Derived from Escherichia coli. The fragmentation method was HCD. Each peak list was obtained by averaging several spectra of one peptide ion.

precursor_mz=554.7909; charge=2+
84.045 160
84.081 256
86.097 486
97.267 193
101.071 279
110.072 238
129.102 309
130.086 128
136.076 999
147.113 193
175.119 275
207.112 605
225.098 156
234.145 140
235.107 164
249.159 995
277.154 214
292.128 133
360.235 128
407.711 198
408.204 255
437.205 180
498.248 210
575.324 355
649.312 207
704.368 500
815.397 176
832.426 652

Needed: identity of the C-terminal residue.
It is arginine (R).

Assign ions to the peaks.
175.119 is y1; 360.235 is y3; 575.324 is y5; 704.368 is y6; 832.426 is y7; 498.248 is y8++; 277.154 is b2; 815.397 is y7-NH3; 407.711 is y7-H2O++; 408.204 is y7-NH3++; 249.159 is a2; 292.128 is YQ internal; 84.045 is immonium E-H2O; 84.081 is immonium K-NH3; 86.097 is immonium L/I; 101.071 is immonium Q; 136.076 is immonium Y

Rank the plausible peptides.
1) LYQESQGKR (0.99)

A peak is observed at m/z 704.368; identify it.
The peak at m/z 704.368 is the ion y6, which here means the last 6 residues (ESQGKR), charge 1+.

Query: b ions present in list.
b2.

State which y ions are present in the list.
y1, y3, y5, y6, y7 and y8.